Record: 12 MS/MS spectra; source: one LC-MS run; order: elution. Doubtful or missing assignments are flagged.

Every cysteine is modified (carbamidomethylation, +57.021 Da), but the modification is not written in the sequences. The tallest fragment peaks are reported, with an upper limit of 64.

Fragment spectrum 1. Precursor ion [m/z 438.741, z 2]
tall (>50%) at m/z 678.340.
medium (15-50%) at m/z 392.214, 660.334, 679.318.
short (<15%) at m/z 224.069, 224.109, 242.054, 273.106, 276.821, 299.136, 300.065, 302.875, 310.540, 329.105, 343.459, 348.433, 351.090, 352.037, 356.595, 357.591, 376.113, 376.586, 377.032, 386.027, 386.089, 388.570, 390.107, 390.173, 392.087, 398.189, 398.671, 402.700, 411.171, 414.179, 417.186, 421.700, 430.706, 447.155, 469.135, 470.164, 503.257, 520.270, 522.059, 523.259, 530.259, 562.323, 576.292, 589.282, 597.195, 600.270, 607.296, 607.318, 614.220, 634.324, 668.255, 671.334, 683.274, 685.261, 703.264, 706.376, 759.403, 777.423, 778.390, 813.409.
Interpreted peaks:
392.214 → y4
520.270 → y5 +Q
607.296 → y6 +S
678.340 → y7 +A
777.423 → y8 +V
660.334 → y7-H2O
759.403 → y8-H2O
Rank 1: VVASQGTSK
Estimated probability: 0.99
Species: Caulobacter vibrioides
Residues whose order the peaks leave open: G6-K9

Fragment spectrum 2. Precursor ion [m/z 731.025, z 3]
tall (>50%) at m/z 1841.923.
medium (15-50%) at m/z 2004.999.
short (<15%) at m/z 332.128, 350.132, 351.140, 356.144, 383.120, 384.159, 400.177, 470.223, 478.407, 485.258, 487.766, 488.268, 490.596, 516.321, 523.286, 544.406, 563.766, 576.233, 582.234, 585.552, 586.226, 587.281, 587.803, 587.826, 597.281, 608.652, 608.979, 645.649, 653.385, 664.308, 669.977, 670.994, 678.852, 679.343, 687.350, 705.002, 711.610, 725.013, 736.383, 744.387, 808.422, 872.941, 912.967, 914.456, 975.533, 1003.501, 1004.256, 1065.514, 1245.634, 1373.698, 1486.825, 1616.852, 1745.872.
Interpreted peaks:
516.321 → y4
653.385 → y5 +H
487.766 → y8²⁺ +PSH
523.286 → y9²⁺ +A
587.803 → y10²⁺ +E
1245.634 → y11 +A
1373.698 → y12 +Q
687.350 → y12²⁺
808.422 → y14²⁺ +EI
872.941 → y15²⁺ +E
1841.923 → y16 +P
2004.999 → y17 +Y
350.132 → b3 +GEY
576.233 → b5 +PE
678.852 → y12-NH3²⁺
912.967 → y16-NH3²⁺
332.128 → b3-H2O
725.013 → precursor-H2O³⁺
356.144 → int PEE
Rank 1: GEYPEEIQAEAPSHHVNKR
Estimated probability: 0.99
Species: Caulobacter vibrioides
Residues whose order the peaks leave open: G1-E2, E6-I7, P12-H14, V16-R19

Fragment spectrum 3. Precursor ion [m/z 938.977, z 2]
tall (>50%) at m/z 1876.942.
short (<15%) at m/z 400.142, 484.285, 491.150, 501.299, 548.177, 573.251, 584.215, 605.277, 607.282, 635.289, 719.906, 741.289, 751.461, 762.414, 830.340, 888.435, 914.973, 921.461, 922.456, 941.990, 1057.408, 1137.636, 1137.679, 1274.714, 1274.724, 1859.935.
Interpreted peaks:
751.461 → y7
491.150 → b5
741.289 → b7 +IH
484.285 → y5-NH3
1876.942 → precursor
Rank 1: GGSECIHSNLAIHAAIAR
Estimated probability: 0.40
Other candidates: GGSECIHSNLALHAAIAR (0.20); something unlisted (0.40)

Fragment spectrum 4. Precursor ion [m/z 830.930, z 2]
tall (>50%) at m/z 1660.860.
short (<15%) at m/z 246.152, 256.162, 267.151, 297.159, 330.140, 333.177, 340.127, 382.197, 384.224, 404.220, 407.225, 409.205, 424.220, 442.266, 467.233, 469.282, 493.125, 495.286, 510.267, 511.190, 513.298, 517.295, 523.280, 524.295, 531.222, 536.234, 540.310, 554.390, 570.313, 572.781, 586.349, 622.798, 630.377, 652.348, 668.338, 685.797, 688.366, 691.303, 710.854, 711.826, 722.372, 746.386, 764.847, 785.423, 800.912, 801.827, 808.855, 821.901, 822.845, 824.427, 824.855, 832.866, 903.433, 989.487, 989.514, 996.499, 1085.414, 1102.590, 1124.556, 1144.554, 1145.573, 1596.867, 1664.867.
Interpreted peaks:
333.177 → y3 +EGK
404.220 → y4 +A
517.295 → y5 +I
630.377 → y6 +I
989.487 → y9 +DDE
1145.573 → y10 +R
1144.554 → b10
572.781 → b10²⁺
Rank 1: GIVVM(+15.99)RDDEIIAEGK
Estimated probability: 0.90
Species: Caulobacter vibrioides
Residues whose order the peaks leave open: G1-M5, D7-E9, E13-K15

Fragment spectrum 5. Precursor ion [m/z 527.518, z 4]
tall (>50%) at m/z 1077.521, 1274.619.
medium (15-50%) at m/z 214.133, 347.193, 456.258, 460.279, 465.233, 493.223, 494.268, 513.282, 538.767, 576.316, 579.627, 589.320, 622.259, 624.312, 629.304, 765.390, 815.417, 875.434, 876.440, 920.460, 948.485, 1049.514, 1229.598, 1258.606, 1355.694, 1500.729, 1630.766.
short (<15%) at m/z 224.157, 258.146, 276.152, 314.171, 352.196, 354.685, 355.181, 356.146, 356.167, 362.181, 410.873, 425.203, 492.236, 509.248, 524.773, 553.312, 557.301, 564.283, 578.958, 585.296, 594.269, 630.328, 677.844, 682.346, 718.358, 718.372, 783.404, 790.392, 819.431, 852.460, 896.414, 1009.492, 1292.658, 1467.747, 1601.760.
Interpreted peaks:
276.152 → y2 +EK
347.193 → y3 +A
460.279 → y4 +L
589.320 → y5 +E
718.358 → y6 +E
815.417 → y7 +P
1355.694 → y12
578.958 → y15³⁺ +HEI
1292.658 → b11
258.146 → y2-H2O
790.392 → y14-H2O²⁺
355.181 → b3-H2O
356.167 → b3-NH3
492.236 → b4-H2O
493.223 → b4-NH3
622.259 → b5-NH3
948.485 → b8-NH3
1077.521 → b9-NH3
538.767 → b9-H2O²⁺
1274.619 → b11-H2O
1500.729 → b13-H2O
1630.766 → b14-NH3
314.171 → int ELA
356.146 → int PEE
425.203 → int EPTP
456.258 → int EIGR
Rank 1: QMLHEIGREPTPEELAEK
Estimated probability: 0.90
Species: Caulobacter vibrioides
Residues whose order the peaks leave open: Q1-L3, H4-I6, G7-T11, E17-K18

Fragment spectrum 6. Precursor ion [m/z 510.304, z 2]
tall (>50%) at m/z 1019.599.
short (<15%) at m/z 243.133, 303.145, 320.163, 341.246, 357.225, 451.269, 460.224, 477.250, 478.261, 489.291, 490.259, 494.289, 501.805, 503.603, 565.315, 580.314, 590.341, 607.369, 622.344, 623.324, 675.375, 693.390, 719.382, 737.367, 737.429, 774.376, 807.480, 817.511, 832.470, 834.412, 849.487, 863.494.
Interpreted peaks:
494.289 → y3 +YRR
607.369 → y4 +I
849.487 → y6 +LE
477.250 → y3-NH3
590.341 → y4-NH3
719.382 → y5-NH3
832.470 → y6-NH3
1019.599 → precursor
Rank 1: GLLEIYRR
Estimated probability: 0.90
Species: Caulobacter vibrioides
Residues whose order the peaks leave open: G1-L2, L3-E4, Y6-R8

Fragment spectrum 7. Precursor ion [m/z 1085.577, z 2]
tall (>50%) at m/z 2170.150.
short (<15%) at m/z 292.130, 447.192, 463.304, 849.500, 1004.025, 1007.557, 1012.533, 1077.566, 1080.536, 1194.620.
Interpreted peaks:
1007.557 → y9
463.304 → b4
1012.533 → b20²⁺
1004.025 → b20-NH3²⁺
2170.150 → precursor
Rank 1: LVHISAAGVEADKPTAFNTTK
Estimated probability: 0.60
Other candidates: something unlisted (0.40)

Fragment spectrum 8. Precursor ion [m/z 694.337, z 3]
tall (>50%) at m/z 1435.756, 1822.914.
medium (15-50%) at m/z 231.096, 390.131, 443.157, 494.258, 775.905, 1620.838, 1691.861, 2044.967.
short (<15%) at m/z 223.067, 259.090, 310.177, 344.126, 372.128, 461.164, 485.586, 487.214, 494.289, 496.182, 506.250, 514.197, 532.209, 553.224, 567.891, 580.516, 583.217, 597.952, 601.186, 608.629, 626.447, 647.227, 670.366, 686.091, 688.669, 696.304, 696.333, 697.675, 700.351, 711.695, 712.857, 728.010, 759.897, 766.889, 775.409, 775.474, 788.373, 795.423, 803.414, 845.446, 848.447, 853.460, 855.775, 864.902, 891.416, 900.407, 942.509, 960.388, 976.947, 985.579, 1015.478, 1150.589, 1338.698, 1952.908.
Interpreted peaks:
310.177 → y2 +YK
494.258 → y4 +PS
1338.698 → y11
1435.756 → y12 +P
775.409 → y13²⁺ +N
1620.838 → y14 +A
1691.861 → y15 +A
1822.914 → y16 +M
259.090 → b2 +EE
390.131 → b3 +M
461.164 → b4 +A
532.209 → b5 +A
506.250 → y8-H2O²⁺
766.889 → y13-NH3²⁺
372.128 → b3-H2O
443.157 → b4-H2O
514.197 → b5-H2O
231.096 → a2
688.669 → precursor-NH3³⁺
775.905 → y13²⁺ isotope
Rank 1: EEMAANPPLVTYRDPSYK
Estimated probability: 0.90
Species: Caulobacter vibrioides
Residues whose order the peaks leave open: P8-D14, P15-S16, Y17-K18

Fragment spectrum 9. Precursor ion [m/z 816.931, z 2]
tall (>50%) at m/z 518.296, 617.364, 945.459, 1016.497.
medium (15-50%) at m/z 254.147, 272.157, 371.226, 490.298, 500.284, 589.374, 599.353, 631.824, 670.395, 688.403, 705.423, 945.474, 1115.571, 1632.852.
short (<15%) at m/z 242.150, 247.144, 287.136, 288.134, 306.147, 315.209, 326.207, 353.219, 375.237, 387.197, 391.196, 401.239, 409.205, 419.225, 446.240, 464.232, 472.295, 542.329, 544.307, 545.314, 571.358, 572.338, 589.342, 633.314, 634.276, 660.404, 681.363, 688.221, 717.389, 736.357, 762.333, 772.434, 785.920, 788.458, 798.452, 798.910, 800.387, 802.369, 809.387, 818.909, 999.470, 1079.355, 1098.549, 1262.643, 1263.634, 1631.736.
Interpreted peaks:
375.237 → y3 +TVR
633.314 → y5 +EE
409.205 → y7²⁺ +PS
945.459 → y8 +Q
1016.497 → y9 +A
1115.571 → y10 +V
1262.643 → y11 +F
631.824 → y11²⁺
681.363 → y12²⁺ +V
272.157 → b3 +GTL
371.226 → b4 +V
518.296 → b5 +F
617.364 → b6 +V
688.403 → b7 +A
800.387 → y7-NH3
464.232 → y8-H2O²⁺
999.470 → y9-NH3
1098.549 → y10-NH3
254.147 → b3-H2O
353.219 → b4-H2O
500.284 → b5-H2O
599.353 → b6-H2O
670.395 → b7-H2O
798.452 → b8-H2O
490.298 → a5
660.404 → a7
1632.852 → precursor
247.144 → int VF
446.240 → int FVAQ
Rank 1: GTLVFVAQPSEETVR
Estimated probability: 0.99
Species: Caulobacter vibrioides
Residues whose order the peaks leave open: G1-L3, P9-S10, T13-R15

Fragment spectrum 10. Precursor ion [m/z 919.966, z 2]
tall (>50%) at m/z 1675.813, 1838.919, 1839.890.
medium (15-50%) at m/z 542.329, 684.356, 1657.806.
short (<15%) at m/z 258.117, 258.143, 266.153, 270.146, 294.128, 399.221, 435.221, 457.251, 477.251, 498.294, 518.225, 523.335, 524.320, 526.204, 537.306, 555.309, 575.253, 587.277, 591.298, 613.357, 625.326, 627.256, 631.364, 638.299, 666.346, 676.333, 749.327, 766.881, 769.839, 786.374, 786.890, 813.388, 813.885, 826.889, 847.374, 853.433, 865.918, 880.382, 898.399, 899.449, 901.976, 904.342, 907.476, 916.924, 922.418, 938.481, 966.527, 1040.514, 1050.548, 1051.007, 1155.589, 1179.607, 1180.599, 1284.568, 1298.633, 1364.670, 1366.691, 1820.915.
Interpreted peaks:
542.329 → y5
613.357 → y6 +A
1155.589 → y11
786.374 → y15²⁺
555.309 → b6
684.356 → b7 +E
258.143 → y2-NH3
477.251 → y9-H2O²⁺
1040.514 → y10-H2O
1366.691 → y13-NH3
537.306 → b6-H2O
666.346 → b7-H2O
1675.813 → b17-NH3
1838.919 → precursor
399.221 → int PLTS
498.294 → int PLTSV
Rank 1: GPLTSVEPSGDWAPGLQK
Estimated probability: 0.90
Species: Caulobacter vibrioides
Residues whose order the peaks leave open: G1-L3, T4-V6, P8-W12, P14-K18

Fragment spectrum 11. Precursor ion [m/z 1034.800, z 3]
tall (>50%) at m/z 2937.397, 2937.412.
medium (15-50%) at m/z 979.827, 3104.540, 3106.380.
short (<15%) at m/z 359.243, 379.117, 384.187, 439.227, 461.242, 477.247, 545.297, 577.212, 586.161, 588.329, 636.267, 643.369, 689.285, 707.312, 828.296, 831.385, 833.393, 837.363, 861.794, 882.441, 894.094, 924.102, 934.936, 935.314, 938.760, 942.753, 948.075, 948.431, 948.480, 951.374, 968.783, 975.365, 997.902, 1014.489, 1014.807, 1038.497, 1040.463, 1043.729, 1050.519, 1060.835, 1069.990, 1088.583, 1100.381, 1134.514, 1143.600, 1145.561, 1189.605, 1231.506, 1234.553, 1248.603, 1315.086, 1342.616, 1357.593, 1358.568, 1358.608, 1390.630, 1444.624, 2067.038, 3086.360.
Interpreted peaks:
359.243 → y3 +ALR
643.369 → y5 +FH
1088.583 → y9
1189.605 → y10 +T
1357.593 → y23²⁺
707.312 → b6
951.374 → b8 +ED
Rank 1: FLQSCAEDNM(+15.99)QVVNCTTPANYFHALR
Estimated probability: 0.90
Species: Caulobacter vibrioides
Residues whose order the peaks leave open: F1-Q3, S4-A6, E7-D8, N9-T16, P18-Y21, F22-H23, A24-R26

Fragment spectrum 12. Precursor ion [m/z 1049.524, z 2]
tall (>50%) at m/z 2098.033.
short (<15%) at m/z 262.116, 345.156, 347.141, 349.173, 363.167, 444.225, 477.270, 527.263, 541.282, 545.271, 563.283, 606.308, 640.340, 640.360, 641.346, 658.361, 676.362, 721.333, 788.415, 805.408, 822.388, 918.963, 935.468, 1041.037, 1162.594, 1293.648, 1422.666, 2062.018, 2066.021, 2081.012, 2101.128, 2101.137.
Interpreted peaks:
349.173 → y3 +DSK
477.270 → y4 +K
606.308 → y5 +E
721.333 → y6 +D
822.388 → y7 +T
935.468 → y8 +L
1162.594 → y10 +IN
1293.648 → y11 +M
1422.666 → y12 +E
918.963 → y16²⁺
262.116 → b2 +NF
363.167 → b3 +T
563.283 → b5 +VT
676.362 → b6 +L
805.408 → b7 +E
345.156 → b3-H2O
444.225 → b4-H2O
545.271 → b5-H2O
658.361 → b6-H2O
2098.033 → precursor
Rank 1: NFTVTLEMINLTDEKDSK
Estimated probability: 0.99
Species: Caulobacter vibrioides
Residues whose order the peaks leave open: N1-F2, V4-T5, I9-N10, D16-K18

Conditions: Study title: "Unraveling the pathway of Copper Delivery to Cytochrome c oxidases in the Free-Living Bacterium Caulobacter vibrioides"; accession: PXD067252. Taxon: Caulobacter vibrioides NA1000. Sample conditions: strain: NA1000; material: whole cells. The peptides come from proteins digested with trypsin. The instrument was timsTOF Pro.